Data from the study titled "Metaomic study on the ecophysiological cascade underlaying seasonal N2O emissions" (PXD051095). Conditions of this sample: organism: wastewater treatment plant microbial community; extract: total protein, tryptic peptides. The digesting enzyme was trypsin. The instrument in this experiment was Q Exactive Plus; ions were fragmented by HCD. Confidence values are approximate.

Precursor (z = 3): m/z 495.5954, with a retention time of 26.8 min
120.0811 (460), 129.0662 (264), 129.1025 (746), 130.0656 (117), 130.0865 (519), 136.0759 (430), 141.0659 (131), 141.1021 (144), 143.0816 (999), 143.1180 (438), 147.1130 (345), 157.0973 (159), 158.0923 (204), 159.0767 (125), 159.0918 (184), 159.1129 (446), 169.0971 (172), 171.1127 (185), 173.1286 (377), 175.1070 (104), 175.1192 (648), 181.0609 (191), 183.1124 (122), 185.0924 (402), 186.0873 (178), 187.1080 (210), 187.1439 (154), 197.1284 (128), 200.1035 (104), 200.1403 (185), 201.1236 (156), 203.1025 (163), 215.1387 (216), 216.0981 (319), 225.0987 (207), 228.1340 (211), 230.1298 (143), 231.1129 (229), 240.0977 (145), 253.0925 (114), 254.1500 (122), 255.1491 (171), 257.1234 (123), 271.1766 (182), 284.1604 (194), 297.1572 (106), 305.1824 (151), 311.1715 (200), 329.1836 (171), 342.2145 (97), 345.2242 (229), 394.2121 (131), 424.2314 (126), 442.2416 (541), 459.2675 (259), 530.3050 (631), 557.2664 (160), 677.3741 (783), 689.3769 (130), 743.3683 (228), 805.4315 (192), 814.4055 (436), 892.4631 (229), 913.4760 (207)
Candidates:
#1 AAGGITTVASVDHSAK (99%)
Elemental formula: C62H105N19O23 | Calculated monoisotopic mass: 1483.7631 Da | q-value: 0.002 | Protein: TRL-like protein family (NSPZN2_11422, A0ABM8QU16) | Neutral mass: 1483.764 Da
Assigned peaks: 129.1025: y1-H2O | 130.0865: y1-NH3 | 143.0816: b2 | 147.1130: y1 | 186.0873: internal-AGG | 200.1035: b3 | 200.1403: y2-H2O | 201.1236: y2-NH3 | 228.1340: internal-GGI | 257.1234: b4 | 305.1824: y3 | 329.1836: internal-GGIT | 424.2314: y4-H2O | 442.2416: y4 | 557.2664: y5 | 743.3683: y7 | 814.4055: y8 | 913.4760: y9